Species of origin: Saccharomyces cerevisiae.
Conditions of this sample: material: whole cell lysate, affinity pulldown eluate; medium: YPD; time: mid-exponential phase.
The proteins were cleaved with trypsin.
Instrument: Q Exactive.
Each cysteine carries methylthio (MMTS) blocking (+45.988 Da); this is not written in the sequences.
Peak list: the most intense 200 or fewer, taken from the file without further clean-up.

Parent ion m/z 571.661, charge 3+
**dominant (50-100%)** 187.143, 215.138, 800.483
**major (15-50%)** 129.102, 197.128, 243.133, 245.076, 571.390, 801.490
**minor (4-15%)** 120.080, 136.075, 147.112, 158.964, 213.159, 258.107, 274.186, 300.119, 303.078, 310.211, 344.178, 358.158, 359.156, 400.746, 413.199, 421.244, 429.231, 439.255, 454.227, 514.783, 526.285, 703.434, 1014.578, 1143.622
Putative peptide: EIITIEDVPSDILKK
Chance of being right: 0.90
Mods: none | Molecular formula: C77H133N17O26 | Calculated mass: 1711.9608 Da | Matched intensity: 69% | Bonds covered: 6 of 14 | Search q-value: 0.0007 | Source protein: Protein MON2 (MON2, P48563) | Position in protein: 1155-1169 | Protein's organism: Saccharomyces cerevisiae | Precursor neutral mass: 1711.961 Da | Stretches of unproven order: E1-I2, I3-I5, D7-V8, S10-K14
Marked peaks: 215.138 a2; 800.483 y7; 801.490 y7 M+1; 197.128 internal VP; 243.133 b2; 245.076 internal ED; 129.102 y1-18; 1143.622 y10; 439.255 b4-18; 1014.578 y9; 703.434 y6; 400.746 y7^2; 358.158 internal IED; 526.285 internal PSDIL; 147.112 y1; 300.119 internal PSD; 429.231 internal SDIL; 413.199 internal PSDI; 344.178 internal TIE